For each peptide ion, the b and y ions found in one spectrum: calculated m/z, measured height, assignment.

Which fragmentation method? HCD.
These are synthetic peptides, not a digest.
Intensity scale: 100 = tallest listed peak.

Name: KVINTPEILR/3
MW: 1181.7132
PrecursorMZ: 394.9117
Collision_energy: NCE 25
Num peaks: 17
175.12 17 y(1)
201.15 2 y(3)(2+)
228.15 1 b(4)(2+)
228.17 4 b(2)
278.68 2 b(5)(2+)
288.20 30 y(2)
314.19 99 y(5)(2+)
327.20 4 b(6)(2+)
341.25 14 b(3)
364.72 4 y(6)(2+)
401.29 64 y(3)
455.30 22 b(4)
530.33 64 y(4)
556.35 25 b(5)
627.38 100 y(5)
782.44 5 b(7)
842.47 1 y(7)

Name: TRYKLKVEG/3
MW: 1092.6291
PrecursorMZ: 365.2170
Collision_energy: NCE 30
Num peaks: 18
205.08 9 y(2)
258.16 100 b(2)
273.17 2 y(5)(2+)
275.16 9 b(4)(2+)
304.15 16 y(3)
331.70 45 b(5)(2+)
395.75 77 b(6)(2+)
418.75 4 y(7)(2+)
421.22 39 b(3)
432.25 54 y(4)
445.28 46 b(7)(2+)
496.80 6 y(8)(2+)
509.81 20 b(8)(2+)
545.33 35 y(5)
549.31 77 b(4)
662.40 35 b(5)
673.42 5 y(6)
790.49 15 b(6)

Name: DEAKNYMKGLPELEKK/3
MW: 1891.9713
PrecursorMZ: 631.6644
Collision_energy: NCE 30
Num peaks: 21
147.11 95 y(1)
245.08 40 b(2)
275.21 35 y(2)
316.11 15 b(3)
372.22 20 y(6)(2+)
517.33 15 y(4)
519.24 20 b(9)(2+)
521.32 10 y(9)(2+)
558.25 5 b(5)
575.78 15 b(10)(2+)
646.38 10 y(5)
721.32 20 b(6)
725.39 25 y(12)(2+)
743.43 100 y(6)
789.44 15 y(13)(2+)
824.96 30 y(14)(2+)
852.36 10 b(7)
873.94 10 b(15)(2+)
913.54 30 y(8)
1041.63 10 y(9)
1150.56 10 b(10)

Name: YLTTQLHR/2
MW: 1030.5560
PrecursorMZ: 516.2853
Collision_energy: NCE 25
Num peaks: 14
175.12 11 y(1)
277.15 36 b(2)
312.18 11 y(2)
327.69 2 y(5)(2+)
378.21 41 y(6)(2+)
425.26 10 y(3)
434.75 18 y(7)(2+)
553.32 12 y(4)
607.31 2 b(5)
654.37 24 y(5)
720.39 3 b(6)
755.42 100 y(6)
857.45 4 b(7)
868.50 6 y(7)

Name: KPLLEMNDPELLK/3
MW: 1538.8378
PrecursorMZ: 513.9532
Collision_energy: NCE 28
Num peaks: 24
147.11 12 y(1)
226.15 8 b(2)
260.20 9 y(2)
291.19 3 b(5)(2+)
300.19 39 y(5)(2+)
339.24 14 b(3)
357.71 6 y(6)(2+)
373.28 10 y(3)
413.73 4 b(7)(2+)
414.73 2 y(7)(2+)
452.32 26 b(4)
471.24 10 b(8)(2+)
480.25 3 y(8)(2+)
581.37 73 b(5)
599.38 100 y(5)
640.83 1 b(11)(2+)
697.37 1 b(12)(2+)
712.41 28 b(6)
714.40 28 y(6)
826.45 8 b(7)
828.45 26 y(7)
941.48 10 b(8)
959.49 4 y(8)
1167.57 1 b(10)

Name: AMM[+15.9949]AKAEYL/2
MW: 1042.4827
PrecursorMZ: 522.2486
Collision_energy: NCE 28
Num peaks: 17
132.10 69 y(1)
203.08 36 b(2)
295.17 51 y(2)
350.12 25 b(3)
375.17 6 b(7)(2+)
421.16 9 b(4)
456.70 6 b(8)(2+)
486.73 29 y(8)(2+)
495.24 2 y(4)
549.25 7 b(5)
620.29 12 b(6)
623.34 20 y(5)
694.38 54 y(6)
749.33 77 b(7)
841.41 100 y(7)
912.40 46 b(8)
972.45 3 y(8)